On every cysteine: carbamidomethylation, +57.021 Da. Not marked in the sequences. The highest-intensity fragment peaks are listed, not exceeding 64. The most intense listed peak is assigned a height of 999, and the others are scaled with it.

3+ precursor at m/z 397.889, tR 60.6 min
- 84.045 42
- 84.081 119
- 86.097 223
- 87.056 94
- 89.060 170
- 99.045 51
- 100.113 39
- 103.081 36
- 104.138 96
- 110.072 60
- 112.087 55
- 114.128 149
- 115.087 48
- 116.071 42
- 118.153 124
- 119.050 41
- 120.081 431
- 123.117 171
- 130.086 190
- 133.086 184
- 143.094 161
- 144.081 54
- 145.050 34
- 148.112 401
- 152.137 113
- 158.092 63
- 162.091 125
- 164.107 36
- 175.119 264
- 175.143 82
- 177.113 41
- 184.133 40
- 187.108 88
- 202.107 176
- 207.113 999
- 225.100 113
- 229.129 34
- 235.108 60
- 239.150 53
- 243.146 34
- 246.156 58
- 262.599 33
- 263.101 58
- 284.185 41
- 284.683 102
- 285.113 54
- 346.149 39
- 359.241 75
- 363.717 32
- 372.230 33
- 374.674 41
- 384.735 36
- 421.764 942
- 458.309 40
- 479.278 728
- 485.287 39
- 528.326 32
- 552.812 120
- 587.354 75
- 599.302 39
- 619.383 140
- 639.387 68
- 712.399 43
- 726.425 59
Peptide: SFDVREVIAR
Conf.: very high, 99%
Elemental formula: C52H86N16O16
Share of listed intensity explained: 53%
Bonds covered: 9 of 9
From protein: Methylcrotonoyl-CoA carboxylase beta chain, mitochondrial (MCCC2, Q9HCC0)
Protein positions: 328-337
Residues the ladder does not order: none
Peak assignments: 84.045 -> imm. E-H2O; 86.097 -> imm. L/I; 112.087 -> imm. R-NH3; 120.081 -> imm. F; 158.092 -> y1-NH3; 175.119 -> y1; 207.113 -> a2; 229.129 -> y2-NH3; 235.108 -> b2; 246.156 -> y2; 263.101 -> internal FD; 359.241 -> y3; 363.717 -> y6-NH3++; 372.230 -> y6++; 421.764 -> y7++; 458.309 -> y4; 479.278 -> y8++; 552.812 -> y9++; 587.354 -> y5; 726.425 -> y6-NH3

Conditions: The sample was obtained from Homo sapiens. Digestion protease: trypsin. Fragmentation was done with HCD.